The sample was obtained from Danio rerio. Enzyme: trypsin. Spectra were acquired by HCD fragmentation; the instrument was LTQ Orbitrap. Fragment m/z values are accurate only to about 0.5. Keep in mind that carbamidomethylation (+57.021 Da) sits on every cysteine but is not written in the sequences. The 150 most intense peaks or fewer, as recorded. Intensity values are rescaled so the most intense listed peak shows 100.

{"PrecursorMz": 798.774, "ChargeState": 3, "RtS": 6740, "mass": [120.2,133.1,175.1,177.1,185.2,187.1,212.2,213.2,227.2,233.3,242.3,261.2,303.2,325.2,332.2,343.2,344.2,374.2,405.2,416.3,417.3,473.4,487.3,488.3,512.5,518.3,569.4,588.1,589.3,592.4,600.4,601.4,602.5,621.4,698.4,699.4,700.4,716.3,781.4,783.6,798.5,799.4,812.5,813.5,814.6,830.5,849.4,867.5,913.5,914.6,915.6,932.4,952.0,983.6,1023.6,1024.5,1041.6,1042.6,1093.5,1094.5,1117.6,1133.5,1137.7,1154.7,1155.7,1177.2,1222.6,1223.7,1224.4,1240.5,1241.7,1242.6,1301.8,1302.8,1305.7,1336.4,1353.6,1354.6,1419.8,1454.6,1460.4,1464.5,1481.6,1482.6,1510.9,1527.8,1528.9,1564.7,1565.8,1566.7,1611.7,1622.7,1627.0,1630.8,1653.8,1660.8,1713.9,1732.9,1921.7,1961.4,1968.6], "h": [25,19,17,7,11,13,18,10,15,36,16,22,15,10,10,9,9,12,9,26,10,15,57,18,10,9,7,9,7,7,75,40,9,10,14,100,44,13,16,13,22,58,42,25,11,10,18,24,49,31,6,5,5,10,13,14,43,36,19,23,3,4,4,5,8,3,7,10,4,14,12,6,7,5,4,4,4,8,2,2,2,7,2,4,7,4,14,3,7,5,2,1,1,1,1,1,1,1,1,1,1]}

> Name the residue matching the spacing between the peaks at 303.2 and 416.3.
Peak-to-peak difference 113.1; matches leucine or isoleucine (L/I), residue mass 113.1.

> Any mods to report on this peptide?
The answer is no.

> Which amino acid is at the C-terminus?
The residue is arginine (R).

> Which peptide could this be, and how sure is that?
{"FLAGEFTTPEFIQTLVIALQR": 0.99}

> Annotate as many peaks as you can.
699.4 (y6) | 600.4 (y5) | 487.3 (y4) | 913.5 (y8) | 700.4 (y6 isotope) | 1041.6 (y9) | 812.5 (y7) | 1042.6 (y9 isotope) | 233.3 (a2) | 914.6 (y8 isotope) | 416.3 (y3) | 813.5 (y7 isotope) | 867.5 (b8) | 261.2 (b2) | 1093.5 (b10) | 849.4 (b8-H2O) | 488.3 (y4 isotope) | 175.1 (y1) | 303.2 (y2) | 1024.5 (y9-NH3) | 1240.5 (b11) | 716.3 (y12^2+) | 1241.7 (b11 isotope) | 332.2 (b3) | 417.3 (y3 isotope) | 518.3 (b5) | 1301.8 (y11) | 1510.9 (y13-NH3) | 1565.8 (b14-NH3) | 1222.6 (b11-H2O) | 1566.7 (b14-NH3 isotope) | 1154.7 (y10) | 1302.8 (y11 isotope) | 1527.8 (y13) | 1137.7 (y10-NH3) | 1353.6 (b12) | 1564.7 (b14-H2O)

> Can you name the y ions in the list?
y1, y2, y3, y4, y5, y6, y7, y8, y9, y10, y11, y12 and y13.